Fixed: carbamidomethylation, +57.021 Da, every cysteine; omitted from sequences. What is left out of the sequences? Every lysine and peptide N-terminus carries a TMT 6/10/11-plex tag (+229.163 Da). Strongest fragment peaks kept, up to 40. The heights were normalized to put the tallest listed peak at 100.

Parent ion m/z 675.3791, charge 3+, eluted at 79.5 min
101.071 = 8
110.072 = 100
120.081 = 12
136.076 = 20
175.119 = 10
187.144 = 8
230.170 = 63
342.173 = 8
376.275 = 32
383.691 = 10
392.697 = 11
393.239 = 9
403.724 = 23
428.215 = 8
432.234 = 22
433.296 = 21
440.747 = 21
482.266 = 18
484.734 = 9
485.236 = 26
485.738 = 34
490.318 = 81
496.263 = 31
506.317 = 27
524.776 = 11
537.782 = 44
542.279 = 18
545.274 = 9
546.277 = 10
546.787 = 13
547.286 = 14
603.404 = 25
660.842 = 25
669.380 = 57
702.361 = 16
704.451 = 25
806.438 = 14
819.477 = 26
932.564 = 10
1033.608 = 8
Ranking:
* YLYHGQTLDTLGGK [secure, 99%]
PTMs: only the fixed ones | Precursor mass error: +0.5 ppm | Explained intensity: 75% | Observed mass: 2023.115 Da
Annotated peaks:
101.071 = 8 (imm Q)
110.072 = 100 (imm H)
120.081 = 12 (unknown)
136.076 = 20 (imm Y)
175.119 = 10 (unknown)
187.144 = 8 (unknown)
230.170 = 63 (whole tag)
342.173 = 8 (unknown)
376.275 = 32 (y1)
383.691 = 10 (unknown)
392.697 = 11 (unknown)
393.239 = 9 (unknown)
403.724 = 23 (b4++)
428.215 = 8 (unknown)
432.234 = 22 (b5++)
433.296 = 21 (y2)
440.747 = 21 (unknown)
482.266 = 18 (unknown)
484.734 = 9 (unknown)
485.236 = 26 (unknown)
485.738 = 34 (unknown)
490.318 = 81 (y3)
496.263 = 31 (b6++)
506.317 = 27 (b2)
524.776 = 11 (unknown)
537.782 = 44 (b7-H2O++)
542.279 = 18 (unknown)
545.274 = 9 (unknown)
546.277 = 10 (unknown)
546.787 = 13 (b7++)
547.286 = 14 (b7++ isotope)
603.404 = 25 (y4)
660.842 = 25 (b9++)
669.380 = 57 (b3)
702.361 = 16 (b10-H2O++)
704.451 = 25 (y5)
806.438 = 14 (b4)
819.477 = 26 (y6)
932.564 = 10 (y7)
1033.608 = 8 (y8)

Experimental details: Sampled organism(s): Canis lupus familiaris. Experimental condition: material: cerebrospinal fluid. The enzyme used for digestion was trypsin. The peptides were measured on Q Exactive Plus.